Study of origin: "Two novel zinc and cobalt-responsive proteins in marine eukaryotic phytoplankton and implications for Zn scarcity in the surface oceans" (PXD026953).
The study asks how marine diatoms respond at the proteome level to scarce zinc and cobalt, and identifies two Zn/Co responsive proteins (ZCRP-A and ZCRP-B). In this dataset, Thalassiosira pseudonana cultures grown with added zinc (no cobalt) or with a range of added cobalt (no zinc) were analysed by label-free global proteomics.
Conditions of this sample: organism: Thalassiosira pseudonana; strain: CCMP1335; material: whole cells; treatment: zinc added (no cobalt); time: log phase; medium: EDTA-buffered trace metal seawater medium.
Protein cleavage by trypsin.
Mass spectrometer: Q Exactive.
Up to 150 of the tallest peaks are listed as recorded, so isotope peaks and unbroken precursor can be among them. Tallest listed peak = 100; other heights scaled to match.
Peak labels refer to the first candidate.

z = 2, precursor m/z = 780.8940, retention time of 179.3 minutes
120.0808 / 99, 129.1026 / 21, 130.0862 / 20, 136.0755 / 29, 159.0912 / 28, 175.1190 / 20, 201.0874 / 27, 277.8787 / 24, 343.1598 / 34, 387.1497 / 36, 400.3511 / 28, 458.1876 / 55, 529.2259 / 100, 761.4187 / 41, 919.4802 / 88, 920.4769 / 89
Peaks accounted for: 175.1190 -> y1; 761.4187 -> y7; 919.4802 -> y9; 201.0874 -> b2; 387.1497 -> b4; 458.1876 -> b5; 529.2259 -> b6; 920.4769 -> y9 iso1
Assignment: [Acetyl]-SAADAAISATSALVDR (90%)
Mods: acetylation on the N-terminus; Formula: C64H109N19O26; Calculated mass: 1559.7791 Da; Precursor mass error: -3.6 ppm; Explained intensity: 62%; Source protein: Uncharacterized protein (THAPSDRAFT_4946, B8C0R6); Protein positions: 2-17; Neutral mass: 1559.773 Da; Order not shown by the fragments: S1-A2, A3-D4, S8-A9, T10-D15